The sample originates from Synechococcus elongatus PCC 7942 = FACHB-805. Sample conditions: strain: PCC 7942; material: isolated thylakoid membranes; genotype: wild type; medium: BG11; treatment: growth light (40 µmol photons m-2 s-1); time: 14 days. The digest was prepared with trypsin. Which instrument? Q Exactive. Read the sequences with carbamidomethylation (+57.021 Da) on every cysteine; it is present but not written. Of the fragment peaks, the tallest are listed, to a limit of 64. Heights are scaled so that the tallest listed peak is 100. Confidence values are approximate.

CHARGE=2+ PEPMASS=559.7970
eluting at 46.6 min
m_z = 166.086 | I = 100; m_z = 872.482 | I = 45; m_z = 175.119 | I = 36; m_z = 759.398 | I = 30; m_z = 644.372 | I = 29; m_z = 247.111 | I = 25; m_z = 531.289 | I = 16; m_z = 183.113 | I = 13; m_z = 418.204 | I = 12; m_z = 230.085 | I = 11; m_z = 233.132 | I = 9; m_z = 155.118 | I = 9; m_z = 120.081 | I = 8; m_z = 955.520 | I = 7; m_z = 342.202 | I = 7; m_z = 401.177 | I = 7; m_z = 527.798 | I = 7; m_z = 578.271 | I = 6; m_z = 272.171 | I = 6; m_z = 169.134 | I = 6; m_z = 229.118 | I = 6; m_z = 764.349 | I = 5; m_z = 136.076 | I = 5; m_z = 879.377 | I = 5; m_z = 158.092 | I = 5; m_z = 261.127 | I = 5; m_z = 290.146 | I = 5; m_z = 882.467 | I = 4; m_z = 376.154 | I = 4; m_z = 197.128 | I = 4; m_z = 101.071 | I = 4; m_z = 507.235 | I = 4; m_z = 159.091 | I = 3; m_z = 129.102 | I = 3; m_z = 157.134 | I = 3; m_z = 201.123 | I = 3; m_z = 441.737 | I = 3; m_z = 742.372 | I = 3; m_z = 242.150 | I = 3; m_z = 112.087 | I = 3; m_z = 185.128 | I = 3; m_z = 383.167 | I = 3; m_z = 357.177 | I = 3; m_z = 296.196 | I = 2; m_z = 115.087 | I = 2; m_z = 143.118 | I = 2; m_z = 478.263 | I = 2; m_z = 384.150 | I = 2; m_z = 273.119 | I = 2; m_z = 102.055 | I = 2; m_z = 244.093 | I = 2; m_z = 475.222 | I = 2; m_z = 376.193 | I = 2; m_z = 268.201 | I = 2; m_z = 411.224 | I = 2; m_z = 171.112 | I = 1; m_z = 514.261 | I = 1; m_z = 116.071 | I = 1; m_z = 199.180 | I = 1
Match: VM(ox)LDLIQDR (0.99)
Elemental formula: C47H83N13O16S
Calculated mass: 1117.5801 Da
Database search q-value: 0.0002
Measured neutral mass: 1117.579 Da
Order not shown by the fragments: V1-M2
What each peak is: 101.07 -> Q immonium, 112.09 -> R-NH3 immonium, 158.09 -> y1-NH3, 175.12 -> y1, 183.11 -> b2-CH4SO, 201.12 -> int(LD-CO), 229.12 -> int(LD), 233.13 -> int(M(ox)L-CO), 242.15 -> int(IQ), 244.09 -> int(QD), 247.11 -> b2, 261.13 -> int(M(ox)L), 273.12 -> y2-NH3, 290.15 -> y2, 296.20 -> b3-CH4SO, 342.20 -> int(LDL), 357.18 -> int(IQD), 376.15 -> int(M(ox)LD), 401.18 -> y3-NH3, 411.22 -> b4-CH4SO, 418.20 -> y3, 475.22 -> b4, 514.26 -> y4-NH3, 527.80 -> precursor-CH4SO 2+, 531.29 -> y4, 644.37 -> y5, 742.37 -> y6-NH3, 759.40 -> y6, 872.48 -> y7, 955.52 -> y8-CH4SO